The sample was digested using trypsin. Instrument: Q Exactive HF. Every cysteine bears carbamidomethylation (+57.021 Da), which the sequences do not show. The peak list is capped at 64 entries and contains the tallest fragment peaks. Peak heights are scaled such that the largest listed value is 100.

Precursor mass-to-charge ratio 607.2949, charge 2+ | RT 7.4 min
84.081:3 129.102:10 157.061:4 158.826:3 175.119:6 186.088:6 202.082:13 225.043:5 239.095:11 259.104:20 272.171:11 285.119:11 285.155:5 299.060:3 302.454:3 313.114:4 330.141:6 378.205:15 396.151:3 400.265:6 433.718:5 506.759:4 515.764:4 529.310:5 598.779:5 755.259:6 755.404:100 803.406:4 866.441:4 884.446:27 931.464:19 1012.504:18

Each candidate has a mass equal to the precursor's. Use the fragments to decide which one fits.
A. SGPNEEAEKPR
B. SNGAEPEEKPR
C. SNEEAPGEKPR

Answer: B

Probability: 0.99
Labelled peaks: 84.08 = K-NH3 immonium | 175.12 = y1 | 202.08 = b2 | 259.10 = b3 | 272.17 = y2 | 313.11 = b4-NH3 | 330.14 = b4 | 378.21 = y6++ | 400.27 = y3 | 433.72 = y7-H2O++ | 506.76 = y9++ | 529.31 = y4 | 598.78 = p-NH3++ | 755.40 = y6 | 866.44 = y7-H2O | 884.45 = y7 | 1012.50 = y9